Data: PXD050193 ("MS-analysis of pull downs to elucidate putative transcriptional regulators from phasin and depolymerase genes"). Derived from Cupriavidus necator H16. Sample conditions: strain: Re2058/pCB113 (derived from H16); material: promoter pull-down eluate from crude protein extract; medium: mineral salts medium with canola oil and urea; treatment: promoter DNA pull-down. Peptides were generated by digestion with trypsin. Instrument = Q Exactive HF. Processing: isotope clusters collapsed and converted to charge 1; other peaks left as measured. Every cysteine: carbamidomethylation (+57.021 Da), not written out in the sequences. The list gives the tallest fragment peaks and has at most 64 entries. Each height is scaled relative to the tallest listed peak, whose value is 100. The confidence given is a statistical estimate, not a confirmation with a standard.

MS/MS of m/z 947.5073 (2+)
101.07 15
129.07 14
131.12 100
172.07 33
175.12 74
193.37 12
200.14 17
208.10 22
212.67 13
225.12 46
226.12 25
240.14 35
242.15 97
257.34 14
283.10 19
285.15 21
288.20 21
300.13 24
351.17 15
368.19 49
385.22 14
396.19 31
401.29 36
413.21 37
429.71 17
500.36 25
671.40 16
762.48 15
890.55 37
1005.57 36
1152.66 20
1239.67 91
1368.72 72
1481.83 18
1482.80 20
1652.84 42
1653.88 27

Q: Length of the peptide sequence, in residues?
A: 16 residues long.

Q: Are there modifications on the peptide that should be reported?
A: Nope.

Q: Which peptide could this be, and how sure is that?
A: LQGNIESFDQYVVLLR 0.99

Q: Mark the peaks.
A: {"101.07": "immonium Q", "172.07": "int. GN", "175.12": "y1", "225.12": "b2-NH3", "242.15": "b2", "285.15": "int. GNI", "288.20": "y2", "300.13": "int. QGN", "385.22": "a4", "396.19": "b4-NH3", "401.29": "y3", "413.21": "b4", "500.36": "y4", "762.48": "y6", "890.55": "y7", "1005.57": "y8", "1152.66": "y9", "1239.67": "y10", "1368.72": "y11", "1652.84": "y14"}

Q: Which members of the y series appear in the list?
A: y1, y2, y3, y4, y6, y7, y8, y9, y10, y11 and y14.

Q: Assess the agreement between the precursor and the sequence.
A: The calculated m/z comes out at 947.5071, for an error of +0.2 ppm.

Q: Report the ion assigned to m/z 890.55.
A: m/z 890.55: y7, the last 7 residues (QYVVLLR), charge 1+.